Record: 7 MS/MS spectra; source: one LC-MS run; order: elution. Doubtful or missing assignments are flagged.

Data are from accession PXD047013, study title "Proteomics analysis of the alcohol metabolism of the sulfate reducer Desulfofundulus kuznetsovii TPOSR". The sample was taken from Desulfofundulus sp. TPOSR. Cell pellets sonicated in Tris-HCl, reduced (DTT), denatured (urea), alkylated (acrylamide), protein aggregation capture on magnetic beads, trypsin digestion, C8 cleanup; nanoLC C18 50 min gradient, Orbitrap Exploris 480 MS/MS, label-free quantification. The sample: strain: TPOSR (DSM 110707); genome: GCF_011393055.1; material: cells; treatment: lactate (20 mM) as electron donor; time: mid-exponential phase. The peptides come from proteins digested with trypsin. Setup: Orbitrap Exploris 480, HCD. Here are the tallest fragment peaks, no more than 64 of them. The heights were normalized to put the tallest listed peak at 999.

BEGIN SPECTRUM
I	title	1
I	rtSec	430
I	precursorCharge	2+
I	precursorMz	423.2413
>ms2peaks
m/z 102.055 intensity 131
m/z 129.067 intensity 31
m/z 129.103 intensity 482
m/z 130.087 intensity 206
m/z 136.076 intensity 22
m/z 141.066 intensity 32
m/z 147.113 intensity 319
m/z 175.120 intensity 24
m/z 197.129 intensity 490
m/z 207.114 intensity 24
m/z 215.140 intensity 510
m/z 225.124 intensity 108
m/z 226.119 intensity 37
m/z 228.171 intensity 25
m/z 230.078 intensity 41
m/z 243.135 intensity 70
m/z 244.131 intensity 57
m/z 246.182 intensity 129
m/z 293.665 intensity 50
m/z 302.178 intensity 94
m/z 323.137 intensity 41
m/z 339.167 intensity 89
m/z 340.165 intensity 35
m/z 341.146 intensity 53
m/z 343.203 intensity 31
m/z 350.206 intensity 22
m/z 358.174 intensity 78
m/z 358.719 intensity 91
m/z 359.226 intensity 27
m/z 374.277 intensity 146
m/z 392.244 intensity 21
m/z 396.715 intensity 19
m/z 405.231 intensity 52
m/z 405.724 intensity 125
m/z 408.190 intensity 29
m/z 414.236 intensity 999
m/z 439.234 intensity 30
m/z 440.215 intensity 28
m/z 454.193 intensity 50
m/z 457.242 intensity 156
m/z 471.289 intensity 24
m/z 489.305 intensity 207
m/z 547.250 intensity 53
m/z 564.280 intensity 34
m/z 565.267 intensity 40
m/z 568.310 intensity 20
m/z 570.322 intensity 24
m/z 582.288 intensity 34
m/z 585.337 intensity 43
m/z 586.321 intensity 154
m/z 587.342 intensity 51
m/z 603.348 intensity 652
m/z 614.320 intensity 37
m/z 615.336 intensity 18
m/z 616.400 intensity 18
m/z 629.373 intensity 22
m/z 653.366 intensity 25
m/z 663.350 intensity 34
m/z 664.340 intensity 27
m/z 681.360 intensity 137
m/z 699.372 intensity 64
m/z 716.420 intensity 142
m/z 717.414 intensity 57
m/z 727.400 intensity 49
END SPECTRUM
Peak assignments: 147.113 y1, 246.182 y2, 374.277 y3, 489.305 y4, 603.348 y5, 302.178 y5++, 358.719 y6++, 243.135 b2, 699.372 b6, 129.103 y1-H2O, 130.087 y1-NH3, 228.171 y2-H2O, 585.337 y5-H2O, 586.321 y5-NH3, 293.665 y5-NH3++, 350.206 y6-NH3++, 225.124 b2-H2O, 339.167 b3-H2O, 454.193 b4-H2O, 582.288 b5-H2O, 681.360 b6-H2O, 102.055 a1, 215.140 a2, 414.236 parent-H2O++, 230.078 int. ND, 244.131 int. DK, 358.174 int. NDK, 457.242 int. NDKV
Plausible peptides: {"ELNDKVK": 0.95}
Modified residues: none; Error: +3.1 ppm; Intensity explained: 74%; Cleavages seen: 6 of 6; Protein match: Ribosome-recycling factor (frr, A0A1M6B384); Observed mass: 844.468 Da; Stretches of unproven order: none

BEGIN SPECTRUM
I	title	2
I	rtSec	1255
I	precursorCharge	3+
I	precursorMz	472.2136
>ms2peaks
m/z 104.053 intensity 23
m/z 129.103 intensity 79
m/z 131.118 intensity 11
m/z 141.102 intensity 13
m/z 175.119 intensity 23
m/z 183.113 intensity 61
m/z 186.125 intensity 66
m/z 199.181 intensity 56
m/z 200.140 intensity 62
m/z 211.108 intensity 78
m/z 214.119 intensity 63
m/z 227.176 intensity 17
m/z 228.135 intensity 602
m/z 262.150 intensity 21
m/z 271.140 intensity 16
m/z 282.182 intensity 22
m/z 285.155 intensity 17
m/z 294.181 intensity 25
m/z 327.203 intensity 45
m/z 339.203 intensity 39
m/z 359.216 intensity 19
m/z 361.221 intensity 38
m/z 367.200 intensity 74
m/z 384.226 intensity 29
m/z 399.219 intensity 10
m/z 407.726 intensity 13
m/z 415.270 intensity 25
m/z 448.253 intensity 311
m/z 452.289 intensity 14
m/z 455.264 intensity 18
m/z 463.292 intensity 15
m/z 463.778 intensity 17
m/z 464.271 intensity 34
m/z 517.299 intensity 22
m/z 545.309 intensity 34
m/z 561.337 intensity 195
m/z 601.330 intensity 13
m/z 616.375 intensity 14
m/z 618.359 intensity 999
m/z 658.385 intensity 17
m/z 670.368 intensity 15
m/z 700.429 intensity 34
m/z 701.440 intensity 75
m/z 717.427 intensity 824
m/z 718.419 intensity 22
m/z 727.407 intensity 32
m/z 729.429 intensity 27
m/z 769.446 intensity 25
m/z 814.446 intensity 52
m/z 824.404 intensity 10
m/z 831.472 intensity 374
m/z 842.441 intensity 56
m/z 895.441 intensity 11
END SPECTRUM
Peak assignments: no assignments
Plausible peptides: unknown
Observed mass: 1413.619 Da

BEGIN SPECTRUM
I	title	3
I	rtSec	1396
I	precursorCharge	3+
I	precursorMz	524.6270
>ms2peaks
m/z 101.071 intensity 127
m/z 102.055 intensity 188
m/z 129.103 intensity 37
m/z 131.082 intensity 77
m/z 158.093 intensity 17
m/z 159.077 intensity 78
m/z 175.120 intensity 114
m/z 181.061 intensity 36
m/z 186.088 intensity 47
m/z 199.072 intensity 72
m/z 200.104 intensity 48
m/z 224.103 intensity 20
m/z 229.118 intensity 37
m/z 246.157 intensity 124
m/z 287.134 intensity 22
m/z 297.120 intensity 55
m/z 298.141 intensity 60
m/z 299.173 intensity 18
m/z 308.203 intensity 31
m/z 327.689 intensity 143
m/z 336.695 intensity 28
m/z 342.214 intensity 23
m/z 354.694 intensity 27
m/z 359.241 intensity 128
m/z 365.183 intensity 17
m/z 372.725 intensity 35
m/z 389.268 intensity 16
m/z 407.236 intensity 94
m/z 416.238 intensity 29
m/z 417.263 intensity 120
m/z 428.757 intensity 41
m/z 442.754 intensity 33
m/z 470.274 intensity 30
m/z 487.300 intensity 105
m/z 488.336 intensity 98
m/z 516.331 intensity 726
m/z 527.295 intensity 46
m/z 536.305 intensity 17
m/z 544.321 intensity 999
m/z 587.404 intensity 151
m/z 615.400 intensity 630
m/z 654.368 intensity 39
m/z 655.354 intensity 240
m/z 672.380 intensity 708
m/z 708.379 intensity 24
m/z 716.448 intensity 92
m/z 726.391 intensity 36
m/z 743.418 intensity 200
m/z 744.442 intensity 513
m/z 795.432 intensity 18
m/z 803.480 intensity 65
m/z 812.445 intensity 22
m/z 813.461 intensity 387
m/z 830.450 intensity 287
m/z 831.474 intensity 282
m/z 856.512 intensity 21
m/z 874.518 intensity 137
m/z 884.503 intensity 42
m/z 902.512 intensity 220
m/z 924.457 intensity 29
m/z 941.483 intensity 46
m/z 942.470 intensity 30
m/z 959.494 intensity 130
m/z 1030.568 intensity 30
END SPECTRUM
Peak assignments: no assignments
Plausible peptides: no confident match
Observed mass: 1570.859 Da
Part of the spectrum fits: IEHILHSISAQAVR (3+, m/z 525.30): 175.120 y1, 544.321 y5, 743.418 b6, 830.450 b7, 831.474 y8, 1030.568 b9

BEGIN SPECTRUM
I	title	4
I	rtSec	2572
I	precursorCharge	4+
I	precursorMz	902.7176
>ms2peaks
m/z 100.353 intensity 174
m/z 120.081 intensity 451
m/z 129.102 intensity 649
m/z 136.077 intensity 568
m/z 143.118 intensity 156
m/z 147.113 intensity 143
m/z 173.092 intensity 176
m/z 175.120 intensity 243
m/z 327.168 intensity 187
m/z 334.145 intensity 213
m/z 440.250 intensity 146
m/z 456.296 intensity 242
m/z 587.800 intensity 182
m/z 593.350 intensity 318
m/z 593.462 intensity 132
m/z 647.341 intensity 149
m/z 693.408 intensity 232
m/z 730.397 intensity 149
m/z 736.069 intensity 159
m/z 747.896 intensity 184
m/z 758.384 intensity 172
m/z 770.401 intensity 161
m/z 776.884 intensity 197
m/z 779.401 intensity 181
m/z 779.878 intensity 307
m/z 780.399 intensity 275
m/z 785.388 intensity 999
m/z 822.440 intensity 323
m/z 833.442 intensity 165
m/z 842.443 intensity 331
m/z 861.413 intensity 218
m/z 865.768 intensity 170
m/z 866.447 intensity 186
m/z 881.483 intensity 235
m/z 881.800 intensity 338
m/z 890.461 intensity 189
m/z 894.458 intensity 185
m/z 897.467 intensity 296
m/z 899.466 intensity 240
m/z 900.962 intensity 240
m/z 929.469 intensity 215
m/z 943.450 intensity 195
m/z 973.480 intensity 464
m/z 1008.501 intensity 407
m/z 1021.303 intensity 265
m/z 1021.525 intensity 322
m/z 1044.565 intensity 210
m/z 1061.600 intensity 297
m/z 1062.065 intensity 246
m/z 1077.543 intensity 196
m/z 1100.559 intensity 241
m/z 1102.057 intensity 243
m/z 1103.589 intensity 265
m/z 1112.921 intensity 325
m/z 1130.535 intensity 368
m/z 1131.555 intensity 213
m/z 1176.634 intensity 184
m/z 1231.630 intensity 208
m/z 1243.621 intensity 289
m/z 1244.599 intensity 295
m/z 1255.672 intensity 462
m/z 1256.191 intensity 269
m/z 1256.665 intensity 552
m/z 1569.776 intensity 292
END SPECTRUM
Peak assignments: 175.120 y1, 456.296 y4, 593.350 y5, 1130.535 y10, 1243.621 y11, 1569.776 y14, 785.388 y14++, 1008.501 y18++, 929.469 y26+++, 693.408 b5, 822.440 b6, 647.341 b11++, 776.884 y14-NH3++, 897.467 b16-NH3++, 327.168 int. PTQ, 334.145 int. AFD, 440.250 int. LPTQ, 120.081 imm F, 136.077 imm Y
Plausible peptides: {"FRYLLEQGQTGLSVAFDLPTQIGYDSDHPLAR": 0.90}
Modified residues: none; Error: +8.5 ppm; Intensity explained: 36%; Cleavages seen: 10 of 31; Observed mass: 3606.841 Da; Stretches of unproven order: F1-L5, Q7-G11, L12-V14, A15-L18, P19-Q21, G23-D27, P29-A31

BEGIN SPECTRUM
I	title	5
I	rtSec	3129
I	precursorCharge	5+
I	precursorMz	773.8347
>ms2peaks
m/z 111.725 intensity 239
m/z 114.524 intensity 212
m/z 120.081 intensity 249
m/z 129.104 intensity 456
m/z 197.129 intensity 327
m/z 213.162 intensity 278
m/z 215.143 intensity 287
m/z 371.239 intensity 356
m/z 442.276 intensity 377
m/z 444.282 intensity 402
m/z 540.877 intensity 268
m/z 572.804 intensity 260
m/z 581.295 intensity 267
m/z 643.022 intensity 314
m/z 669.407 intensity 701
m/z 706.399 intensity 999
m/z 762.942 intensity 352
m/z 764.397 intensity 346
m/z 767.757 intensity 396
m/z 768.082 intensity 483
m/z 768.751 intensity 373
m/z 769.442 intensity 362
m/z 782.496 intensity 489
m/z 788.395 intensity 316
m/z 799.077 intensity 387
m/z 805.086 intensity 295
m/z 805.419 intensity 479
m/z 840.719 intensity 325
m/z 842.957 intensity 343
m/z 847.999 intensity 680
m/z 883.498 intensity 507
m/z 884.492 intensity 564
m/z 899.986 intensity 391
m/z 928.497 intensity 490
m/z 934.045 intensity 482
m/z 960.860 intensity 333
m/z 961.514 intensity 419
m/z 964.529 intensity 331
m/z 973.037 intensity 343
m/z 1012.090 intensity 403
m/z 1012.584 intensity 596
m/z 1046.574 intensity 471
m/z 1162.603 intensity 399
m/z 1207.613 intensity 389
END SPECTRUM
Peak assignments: 444.282 y4, 706.399 y13++, 762.942 y14++, 847.999 y16++, 883.498 y17++, 934.045 y18++, 1012.090 y20++, 581.295 b10++, 129.104 y1-H2O, 764.397 b14-NH3++, 1162.603 b23-NH3++, 1012.584 y20++ isotope
Plausible peptides: {"ALREEYGLTQAQLANLAGVTAGLIGQIEQGKVQPSLK": 0.60}
Observed mass: 3864.137 Da

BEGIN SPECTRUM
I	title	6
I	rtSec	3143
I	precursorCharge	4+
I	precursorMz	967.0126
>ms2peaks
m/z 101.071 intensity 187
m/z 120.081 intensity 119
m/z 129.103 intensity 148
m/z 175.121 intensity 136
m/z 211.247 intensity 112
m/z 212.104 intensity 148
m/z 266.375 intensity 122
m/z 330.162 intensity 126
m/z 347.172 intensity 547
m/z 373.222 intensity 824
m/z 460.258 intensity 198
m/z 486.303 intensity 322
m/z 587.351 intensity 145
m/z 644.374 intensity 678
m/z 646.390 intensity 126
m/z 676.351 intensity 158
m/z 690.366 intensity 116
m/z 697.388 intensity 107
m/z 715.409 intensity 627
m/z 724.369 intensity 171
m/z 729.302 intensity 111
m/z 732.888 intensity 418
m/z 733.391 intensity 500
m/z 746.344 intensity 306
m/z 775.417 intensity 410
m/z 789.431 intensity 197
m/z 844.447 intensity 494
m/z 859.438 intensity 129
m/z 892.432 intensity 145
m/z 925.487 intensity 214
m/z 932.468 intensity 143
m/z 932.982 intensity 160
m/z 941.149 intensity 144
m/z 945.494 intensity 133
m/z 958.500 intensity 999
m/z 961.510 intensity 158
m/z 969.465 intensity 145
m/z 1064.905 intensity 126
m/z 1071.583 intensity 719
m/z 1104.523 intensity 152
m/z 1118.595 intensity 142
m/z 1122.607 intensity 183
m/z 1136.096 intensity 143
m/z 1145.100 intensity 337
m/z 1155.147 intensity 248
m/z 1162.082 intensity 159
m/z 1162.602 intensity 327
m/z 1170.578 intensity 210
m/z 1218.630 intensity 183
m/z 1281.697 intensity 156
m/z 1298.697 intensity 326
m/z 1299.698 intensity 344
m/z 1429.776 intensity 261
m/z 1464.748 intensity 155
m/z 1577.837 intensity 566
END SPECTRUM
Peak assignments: 175.121 y1, 373.222 y3, 486.303 y4, 587.351 y5, 644.374 y6, 715.409 y7, 844.447 y8, 958.500 y9, 1071.583 y10, 697.388 y7-H2O, 1118.595 b10-NH3, 101.071 imm Q, 120.081 imm F
Plausible peptides: {"FADILKNHPVTGQGLPNYGTNVLMNVINEAGTLPTR": 0.90}
Modified residues: none; Error: +5.7 ppm; Intensity explained: 38%; Cleavages seen: 9 of 35; Protein match: Aldehyde ferredoxin oxidoreductase (GFC01_00320, A0A6N7IN37); Observed mass: 3864.021 Da; Stretches of unproven order: F1-V26, P34-T35

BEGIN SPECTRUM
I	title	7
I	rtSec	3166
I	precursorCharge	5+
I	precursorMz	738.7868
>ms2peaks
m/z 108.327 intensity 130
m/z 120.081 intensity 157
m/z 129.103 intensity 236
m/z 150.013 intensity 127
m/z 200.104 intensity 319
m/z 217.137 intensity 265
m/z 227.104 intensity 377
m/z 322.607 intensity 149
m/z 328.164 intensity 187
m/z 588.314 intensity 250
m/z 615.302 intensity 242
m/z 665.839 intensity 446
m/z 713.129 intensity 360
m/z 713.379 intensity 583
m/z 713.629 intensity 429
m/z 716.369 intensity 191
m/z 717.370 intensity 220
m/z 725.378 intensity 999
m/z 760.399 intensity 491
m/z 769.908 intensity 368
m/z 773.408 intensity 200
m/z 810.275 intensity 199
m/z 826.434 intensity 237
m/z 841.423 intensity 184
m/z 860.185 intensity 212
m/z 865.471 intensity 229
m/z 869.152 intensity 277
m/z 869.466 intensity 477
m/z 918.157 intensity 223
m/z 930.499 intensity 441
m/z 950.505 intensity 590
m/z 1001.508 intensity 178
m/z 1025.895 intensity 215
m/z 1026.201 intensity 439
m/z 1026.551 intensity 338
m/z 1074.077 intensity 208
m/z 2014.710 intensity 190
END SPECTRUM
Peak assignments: no assignments
Plausible peptides: not identified
Observed mass: 3688.898 Da